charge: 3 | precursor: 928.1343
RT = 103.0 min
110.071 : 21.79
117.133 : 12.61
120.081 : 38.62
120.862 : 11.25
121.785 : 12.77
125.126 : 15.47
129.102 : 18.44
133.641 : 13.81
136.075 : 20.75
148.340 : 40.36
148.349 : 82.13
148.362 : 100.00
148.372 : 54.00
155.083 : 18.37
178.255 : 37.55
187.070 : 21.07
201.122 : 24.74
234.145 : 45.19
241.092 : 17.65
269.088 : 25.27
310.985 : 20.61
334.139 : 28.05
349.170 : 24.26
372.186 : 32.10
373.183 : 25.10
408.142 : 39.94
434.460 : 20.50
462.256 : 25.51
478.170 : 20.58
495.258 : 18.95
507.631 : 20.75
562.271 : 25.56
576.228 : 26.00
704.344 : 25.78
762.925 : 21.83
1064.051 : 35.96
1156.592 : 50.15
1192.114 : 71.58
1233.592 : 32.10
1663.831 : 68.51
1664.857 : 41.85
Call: GDGGLANAAAIAHPSFVSIEEIEAIDSK
Probability correct: 90%
PTMs: none
Molecular formula: C121H192N32O43
Calculated mass: 2781.3821 Da
Error: -0.4 ppm
Intensity explained: 33%
Bonds covered: 7 of 27
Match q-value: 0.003
Precursor neutral mass: 2781.381 Da
Peptide ends: one end was not made by the enzyme
Fragment annotation:
mz,ion
234.15,y2
349.17,y3
462.26,y4
1663.83,y15
1064.05,y20++
1156.59,y22++
1192.11,y23++
129.10,y1-H2O
269.09,b4-H2O
110.07,imm. H
120.08,imm. F

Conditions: Conditions of this sample: organism: Saccharomyces cerevisiae. Protein digestion was performed with trypsin. Fragmentation was carried out by HCD.